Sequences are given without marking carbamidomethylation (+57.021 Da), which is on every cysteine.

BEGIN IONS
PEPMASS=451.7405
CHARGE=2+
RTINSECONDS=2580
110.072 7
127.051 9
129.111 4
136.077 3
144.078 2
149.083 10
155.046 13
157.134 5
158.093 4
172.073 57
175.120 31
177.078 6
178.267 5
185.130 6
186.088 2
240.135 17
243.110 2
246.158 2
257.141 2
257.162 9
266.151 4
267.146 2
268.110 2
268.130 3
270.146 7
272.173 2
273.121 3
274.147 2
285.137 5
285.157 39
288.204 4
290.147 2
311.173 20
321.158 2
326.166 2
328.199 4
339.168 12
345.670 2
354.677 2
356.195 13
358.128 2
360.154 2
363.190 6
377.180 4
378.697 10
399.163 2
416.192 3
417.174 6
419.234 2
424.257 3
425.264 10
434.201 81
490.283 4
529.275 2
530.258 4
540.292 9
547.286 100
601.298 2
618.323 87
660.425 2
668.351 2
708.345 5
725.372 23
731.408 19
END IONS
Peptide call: GNLAIGSDR
How sure: confident, 99%
Molecular formula: C36H63N13O14; Precursor error: +5.2 ppm; Bonds covered: 7 of 8; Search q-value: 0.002; Measured neutral mass: 901.466 Da; Residues the ladder does not order: G1-N2
Fragment ions:
547.286  y5
618.323  y6
434.201  y4
172.073  b2
285.157  b3
175.120  y1
731.408  y7
155.046  b2-NH3
356.195  b4
339.168  b4-NH3
257.162  a3
417.174  y4-NH3
185.130  internal LA
157.134  internal LA-CO
377.180  y3
530.258  y5-NH3
158.093  y1-NH3
328.199  a4
273.121  y2-NH3
268.130  b3-NH3
416.192  y4-H2O
144.078  a2
601.298  y6-NH3
267.146  b3-H2O
290.147  y2
529.275  y5-H2O
360.154  y3-NH3
274.147  y5²⁺

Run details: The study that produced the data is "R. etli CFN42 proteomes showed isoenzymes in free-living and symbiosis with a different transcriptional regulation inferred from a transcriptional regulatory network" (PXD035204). Organism of origin: Rhizobium etli CFN 42. Conditions of this sample: strain: CFN42; material: bacteroids from root nodules; setting: symbiosis with Phaseolus vulgaris; time: 18 days post-inoculation. Proteins were cut into peptides with trypsin. Instrument and fragmentation method: LTQ, HCD.